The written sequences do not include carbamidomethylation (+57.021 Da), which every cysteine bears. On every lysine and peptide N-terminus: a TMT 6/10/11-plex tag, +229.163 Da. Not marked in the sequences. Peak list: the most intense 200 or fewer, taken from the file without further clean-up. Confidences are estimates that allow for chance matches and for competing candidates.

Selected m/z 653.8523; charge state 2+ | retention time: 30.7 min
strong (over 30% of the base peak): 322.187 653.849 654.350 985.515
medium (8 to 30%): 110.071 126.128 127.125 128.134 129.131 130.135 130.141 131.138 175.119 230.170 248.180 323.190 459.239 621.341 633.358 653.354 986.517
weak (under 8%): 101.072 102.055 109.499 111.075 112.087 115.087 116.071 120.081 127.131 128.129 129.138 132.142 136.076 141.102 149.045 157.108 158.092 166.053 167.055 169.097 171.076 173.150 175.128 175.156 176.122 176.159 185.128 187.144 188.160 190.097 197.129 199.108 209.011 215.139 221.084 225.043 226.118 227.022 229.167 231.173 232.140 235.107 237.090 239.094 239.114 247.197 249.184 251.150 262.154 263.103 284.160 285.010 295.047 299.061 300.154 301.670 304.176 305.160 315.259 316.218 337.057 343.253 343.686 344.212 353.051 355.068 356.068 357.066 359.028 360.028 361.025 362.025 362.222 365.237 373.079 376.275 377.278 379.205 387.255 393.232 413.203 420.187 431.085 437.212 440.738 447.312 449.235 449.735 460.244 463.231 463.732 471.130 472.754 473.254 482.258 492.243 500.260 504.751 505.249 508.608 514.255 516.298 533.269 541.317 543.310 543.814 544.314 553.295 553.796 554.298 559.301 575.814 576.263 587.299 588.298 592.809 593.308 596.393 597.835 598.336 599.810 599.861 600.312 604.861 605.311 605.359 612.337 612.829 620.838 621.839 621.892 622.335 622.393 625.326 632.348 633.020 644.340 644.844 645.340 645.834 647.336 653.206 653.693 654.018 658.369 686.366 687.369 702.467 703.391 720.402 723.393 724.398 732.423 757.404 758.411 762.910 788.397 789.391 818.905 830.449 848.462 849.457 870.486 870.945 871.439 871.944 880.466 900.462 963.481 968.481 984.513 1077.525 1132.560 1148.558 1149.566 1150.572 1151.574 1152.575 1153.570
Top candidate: NDQVALDFR (prob. 0.99)
Mods: only the fixed ones
Calculated mass: 1305.6880 Da
Explained intensity: 66%
Cleavages seen: 8 of 8
Source protein: Argininosuccinate lyase (argH, A0ABX6NEH3)
Organism: Oceanidesulfovibrio marinus
Neutral mass: 1305.690 Da
Order not shown by the fragments: none
Assigned peaks:
101.07	imm. Q
112.09	imm. R-NH3
120.08	imm. F
126.13	reporter ion
127.13	reporter ion
127.13	reporter ion
128.13	reporter ion
128.13	reporter ion
129.13	reporter ion
129.14	reporter ion
130.14	reporter ion
130.14	reporter ion
131.14	reporter ion
132.14	reporter ion 13C
157.11	y(1)-H2O
158.09	y(1)-NH3
175.12	y(1)
176.12	y(1) 13C
185.13	int AL
230.17	cleaved tag
231.17	cleaved tag 13C
235.11	int DF-CO
263.10	int DF
300.15	int ALD
304.18	y(2)-H2O
305.16	y(2)-NH3
316.22	a(1)
322.19	y(2)
323.19	y(2) 13C
344.21	b(1)
420.19	y(3)-NH3
437.21	y(3)
459.24	b(2)
460.24	b(2) 13C
533.27	y(4)-NH3
559.30	a(3)
587.30	b(3)
588.30	b(3) 13C
644.84	precursor-H2O 2+
645.34	precursor-NH3 2+
653.85	precursor 2+
654.35	precursor 2+ 13C
658.37	a(4)
686.37	b(4)
687.37	b(4) 13C
720.40	y(6)
757.40	b(5)
758.41	b(5) 13C
830.45	y(7)-H2O
848.46	y(7)
849.46	y(7) 13C
870.49	b(6)
963.48	y(8)
968.48	b(7)-NH3
985.52	b(7)
986.52	b(7) 13C

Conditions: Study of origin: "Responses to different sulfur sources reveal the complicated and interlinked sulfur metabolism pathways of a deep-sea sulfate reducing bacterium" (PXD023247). Origin (species): Oceanidesulfovibrio marinus. The sample: run type: fraction series; strain: CS1; material: cells. enzyme=trypsin. The spectra come from Q Exactive Plus, and fragmentation was by HCD.